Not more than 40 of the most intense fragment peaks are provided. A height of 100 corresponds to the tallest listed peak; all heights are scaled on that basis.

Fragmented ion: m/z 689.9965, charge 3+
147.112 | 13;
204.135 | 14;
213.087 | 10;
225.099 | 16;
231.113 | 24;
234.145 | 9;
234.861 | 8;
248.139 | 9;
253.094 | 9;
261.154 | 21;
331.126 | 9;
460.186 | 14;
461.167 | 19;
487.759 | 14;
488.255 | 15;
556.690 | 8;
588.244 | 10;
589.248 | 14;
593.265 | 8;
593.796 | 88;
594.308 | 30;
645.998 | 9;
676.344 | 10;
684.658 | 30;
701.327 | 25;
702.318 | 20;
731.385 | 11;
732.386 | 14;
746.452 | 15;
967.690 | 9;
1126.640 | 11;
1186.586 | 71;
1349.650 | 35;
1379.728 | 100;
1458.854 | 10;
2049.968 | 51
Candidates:
#1 QFDSQIYPDKDHGIYGGK | 0.90
Modifications: none
Formula: C93H134N24O30
Share of listed intensity explained: 51%
Cleavages seen: 7 of 17
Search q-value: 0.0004
Protein match: Dipeptidyl-peptidase-4 (SAMN05444388_101522, A0A1M5GQZ5)
Protein's organism: Flavobacterium johnsoniae
Residues the ladder does not order: Q1-I6, P8-D9, K10-D11, H12-Y15
Annotated peaks:
- 147.112: y1 +K
- 204.135: y2 +G
- 261.154: y3 +G
- 731.385: y7
- 487.759: y9 2+ +KD
- 1186.586: y11 +PD
- 593.796: y11 2+
- 1349.650: y12 +Y
- 460.186: b4-H2O
- 461.167: b4-NH3
- 588.244: b5-H2O
- 701.327: b6-H2O
- 248.139: a2
- 213.087: internal-PD
- 225.099: internal-DH-CO
- 253.094: internal-DH
- 331.126: internal-DSQ
- 593.265: internal-PDKDH

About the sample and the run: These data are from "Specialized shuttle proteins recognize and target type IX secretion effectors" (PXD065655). The sample under study is from Flavobacterium johnsoniae. Conditions of this sample: strain: CJ1827 (streptomycin-resistant derivative of ATCC 17061); material: cell lysate; medium: Casitone Yeast Extract (CYE); extract: anti-GFP co-immunoprecipitation after DSSO cross-linking. The digesting enzyme was trypsin. Mass spectrometer used: Q Exactive Plus. The software merged each recognised isotope cluster into one peak at charge 1.